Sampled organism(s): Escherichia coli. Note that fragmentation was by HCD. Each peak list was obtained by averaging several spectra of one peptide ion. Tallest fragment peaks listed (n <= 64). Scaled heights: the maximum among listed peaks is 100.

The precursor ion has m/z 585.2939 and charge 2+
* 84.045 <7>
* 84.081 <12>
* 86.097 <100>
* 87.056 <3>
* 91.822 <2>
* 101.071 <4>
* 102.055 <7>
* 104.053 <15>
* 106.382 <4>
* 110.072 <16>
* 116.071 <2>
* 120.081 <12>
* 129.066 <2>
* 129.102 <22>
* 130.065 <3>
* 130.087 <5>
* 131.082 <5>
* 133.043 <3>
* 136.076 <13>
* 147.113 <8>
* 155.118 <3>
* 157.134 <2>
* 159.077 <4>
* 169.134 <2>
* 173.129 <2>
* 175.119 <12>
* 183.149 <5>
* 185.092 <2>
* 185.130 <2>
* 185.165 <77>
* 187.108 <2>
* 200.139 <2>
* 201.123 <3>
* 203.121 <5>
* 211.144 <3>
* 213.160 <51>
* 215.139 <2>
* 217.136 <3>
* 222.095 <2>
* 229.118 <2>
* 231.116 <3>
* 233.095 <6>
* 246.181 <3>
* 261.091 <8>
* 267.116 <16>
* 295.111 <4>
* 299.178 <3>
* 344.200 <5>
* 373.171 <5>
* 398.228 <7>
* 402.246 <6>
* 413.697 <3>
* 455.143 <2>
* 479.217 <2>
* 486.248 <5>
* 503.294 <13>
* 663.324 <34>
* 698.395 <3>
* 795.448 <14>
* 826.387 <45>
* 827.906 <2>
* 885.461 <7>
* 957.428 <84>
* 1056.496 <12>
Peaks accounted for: 175.119 (y1+ +R) | 402.246 (y4+ +GGI) | 503.294 (y5+ +T) | 663.324 (y6+ +C(+57.02)) | 826.387 (y7+ +Y) | 413.697 (y7++) | 957.428 (y8+ +M) | 479.217 (y8++) | 1056.496 (y9+ +V) | 213.160 (b2+ +IV) | 344.200 (b3+ +M) | 185.165 (a2+) | 131.082 (int TG-CO) | 159.077 (int TG) | 203.121 (int VM-CO) | 231.116 (int VM) | 267.116 (int MY-CO) | 295.111 (int MY) | 455.143 (int MYC(+57.02)) | 86.097 (imm L/I) | 104.053 (imm M) | 133.043 (imm C(cam)) | 136.076 (imm Y)
Interpretation: IVMYC(+57.02)TGGIR - 0.99
Calculated monoisotopic mass: 1168.5733 Da; From protein: tRNA uridine(34) hydroxylase (trhO, P24188); Protein's organism: Escherichia coli